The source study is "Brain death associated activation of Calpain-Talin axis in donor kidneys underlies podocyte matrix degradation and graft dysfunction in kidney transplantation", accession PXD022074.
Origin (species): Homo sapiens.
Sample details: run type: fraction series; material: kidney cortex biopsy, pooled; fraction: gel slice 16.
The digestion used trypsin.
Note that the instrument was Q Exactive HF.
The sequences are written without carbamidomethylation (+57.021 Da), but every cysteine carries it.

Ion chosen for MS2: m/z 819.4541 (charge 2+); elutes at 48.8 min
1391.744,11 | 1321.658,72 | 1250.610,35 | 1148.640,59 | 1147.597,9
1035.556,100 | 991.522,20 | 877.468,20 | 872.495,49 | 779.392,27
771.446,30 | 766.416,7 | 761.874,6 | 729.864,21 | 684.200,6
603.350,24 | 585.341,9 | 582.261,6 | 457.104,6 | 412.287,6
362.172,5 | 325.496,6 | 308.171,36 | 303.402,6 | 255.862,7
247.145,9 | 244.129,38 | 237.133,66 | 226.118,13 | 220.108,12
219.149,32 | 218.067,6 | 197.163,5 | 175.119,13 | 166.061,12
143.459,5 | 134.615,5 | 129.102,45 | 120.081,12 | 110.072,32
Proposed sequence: FVDKLYTGLIQGQR
Chance of being right: 0.99
Chemical formula: C75H120N20O21
Intensity explained: 44%
Bonds covered: 7 of 13
Source protein: Methylmalonic aciduria type A protein, mitochondrial (MMAA, Q8IVH4)
Species: Homo sapiens
Observed mass: 1636.894 Da
Stretches of unproven order: F1-V2, G8-Q13
Explained peaks: 120.08 = F immonium; 175.12 = y_1; 219.15 = a_2; 244.13 = DK internal; 247.15 = b_2; 362.17 = b_3; 585.34 = b_5-H2O; 603.35 = b_5; 766.42 = b_6; 771.45 = y_7; 872.50 = y_8; 1035.56 = y_9; 1148.64 = y_10